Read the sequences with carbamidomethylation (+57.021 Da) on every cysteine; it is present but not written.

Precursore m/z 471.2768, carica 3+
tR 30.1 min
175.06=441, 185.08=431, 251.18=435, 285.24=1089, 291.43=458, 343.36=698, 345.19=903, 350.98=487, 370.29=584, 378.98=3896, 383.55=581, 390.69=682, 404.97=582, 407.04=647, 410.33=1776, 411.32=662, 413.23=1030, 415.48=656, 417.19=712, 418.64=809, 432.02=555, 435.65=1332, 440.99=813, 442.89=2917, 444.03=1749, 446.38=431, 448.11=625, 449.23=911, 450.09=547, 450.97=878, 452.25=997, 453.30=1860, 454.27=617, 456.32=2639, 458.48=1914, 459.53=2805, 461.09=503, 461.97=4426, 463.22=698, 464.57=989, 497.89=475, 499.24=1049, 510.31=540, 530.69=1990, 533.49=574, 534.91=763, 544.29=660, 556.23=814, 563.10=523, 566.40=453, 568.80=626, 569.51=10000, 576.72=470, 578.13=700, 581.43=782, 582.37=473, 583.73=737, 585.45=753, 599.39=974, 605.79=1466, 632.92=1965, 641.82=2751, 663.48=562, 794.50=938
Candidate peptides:
* EIEAVINSLPAKK	moderate, 70%
* something unlisted	very weak, 30%
Fragment assignments: 556.23 y5; 378.98 y7^2; 435.65 y8^2; 585.45 y11^2; 641.82 y12^2; 569.51 b11^2

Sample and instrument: Source species: Mus musculus. Soleus muscle proteins, apparently split into soluble and insoluble fractions, tryptic digestion, LC-MS/MS data-dependent acquisition on LTQ Orbitrap Elite; Mascot search against UniProt, 1% FDR; label-free quantification in Progenesis. Sample conditions: strain: C57BL/6J; material: soleus muscle; treatment: hypergravity. Digestion enzyme: trypsin. The spectra were recorded on LTQ Orbitrap Elite. Expect fragment mass errors of up to 0.5 m/z.